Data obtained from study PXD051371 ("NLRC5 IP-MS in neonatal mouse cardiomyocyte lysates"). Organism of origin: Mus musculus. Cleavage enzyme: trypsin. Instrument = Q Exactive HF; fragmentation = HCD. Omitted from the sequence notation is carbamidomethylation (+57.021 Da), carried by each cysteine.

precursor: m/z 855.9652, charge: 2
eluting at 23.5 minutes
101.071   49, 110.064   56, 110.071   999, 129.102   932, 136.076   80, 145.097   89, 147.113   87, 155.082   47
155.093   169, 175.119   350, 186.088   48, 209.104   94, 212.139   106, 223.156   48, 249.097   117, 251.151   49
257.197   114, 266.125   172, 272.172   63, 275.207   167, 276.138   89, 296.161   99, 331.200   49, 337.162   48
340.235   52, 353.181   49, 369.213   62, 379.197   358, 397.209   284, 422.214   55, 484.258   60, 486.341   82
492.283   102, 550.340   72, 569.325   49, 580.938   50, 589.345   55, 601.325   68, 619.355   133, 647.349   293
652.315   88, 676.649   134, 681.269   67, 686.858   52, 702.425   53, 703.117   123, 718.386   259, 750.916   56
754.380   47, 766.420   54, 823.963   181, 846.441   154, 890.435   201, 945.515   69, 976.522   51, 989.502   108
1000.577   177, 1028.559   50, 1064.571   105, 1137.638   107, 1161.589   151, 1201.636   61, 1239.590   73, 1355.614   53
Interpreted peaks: 101.07 immonium Q, 110.07 immonium H, 129.10 y1-H2O, 147.11 y1, 209.10 internal HA, 223.16 internal LH-CO, 251.15 internal LH, 257.20 y2-H2O, 275.21 y2, 276.14 internal M[Oxidation]K, 296.16 b3, 337.16 internal HAQ, 369.21 a4, 379.20 b4-H2O, 397.21 b4, 486.34 y4-CH4SO, 492.28 b5-H2O, 550.34 y4, 569.33 y10-CH4SO++, 601.33 y10++, 619.36 a6, 647.35 b6, 718.39 b7, 766.42 y6, 823.96 parent-CH4SO++, 846.44 b8, 945.52 b9, 976.52 y8-NH3, 1000.58 y9-CH4SO, 1028.56 b10-H2O, 1064.57 y9, 1137.64 y10-CH4SO, 1161.59 b11, 1201.64 y10
Proposed peptides:
1. [Gln->pyro-Glu]-QIATLHAQVTDM[Oxidation]KKK, 99%
Modifications: cyclisation to pyroglutamate on the N-terminus and oxidation on M12
Chemical formula: C74H127N21O23S
Theoretical neutral mass: 1709.9134 Da
Precursor error: +1.4 ppm
Bond coverage: 10 of 14
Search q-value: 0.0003
Source protein: Myosin-9 (Myh9, Q8VDD5)
Residues: 1358-1372
Taxon: Mus musculus
Precursor neutral mass: 1709.916 Da
Order not fixed by the main ion series: Q1-A3, T10-D11, M12-K13